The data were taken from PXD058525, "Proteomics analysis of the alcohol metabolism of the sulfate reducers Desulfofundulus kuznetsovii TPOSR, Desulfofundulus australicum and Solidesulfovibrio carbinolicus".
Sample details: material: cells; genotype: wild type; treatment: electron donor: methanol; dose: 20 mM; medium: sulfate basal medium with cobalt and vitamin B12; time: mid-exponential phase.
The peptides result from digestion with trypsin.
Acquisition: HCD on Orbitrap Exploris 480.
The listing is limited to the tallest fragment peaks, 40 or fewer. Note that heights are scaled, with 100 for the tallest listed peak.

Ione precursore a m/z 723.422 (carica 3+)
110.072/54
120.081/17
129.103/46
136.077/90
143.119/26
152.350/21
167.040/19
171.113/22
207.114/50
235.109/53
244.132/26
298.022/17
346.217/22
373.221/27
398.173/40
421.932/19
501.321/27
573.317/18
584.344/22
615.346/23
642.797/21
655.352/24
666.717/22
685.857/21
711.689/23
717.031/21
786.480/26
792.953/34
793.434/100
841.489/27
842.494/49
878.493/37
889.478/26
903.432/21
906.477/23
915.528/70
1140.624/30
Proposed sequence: GIDKAVASVVAELETLAKPTR
Match confidence: 0.90
Next best: n/a
Elemental formula: C95H166N26O31 | Calculated mass: 2167.2212 Da | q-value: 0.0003 | Measured neutral mass: 2167.244 Da | Order not fixed by the main ion series: G1-I2, D3-A5, A7-V9, V10-E12, T15-A17, P19-R21
Marked peaks:
  143.119 a2
  171.113 b2
  373.221 y3
  501.321 y4
  584.344 b6
  666.717 y19^3
  786.480 y7
  792.953 y15^2
  841.489 b9
  842.494 y16^2
  915.528 y8
  1140.624 b12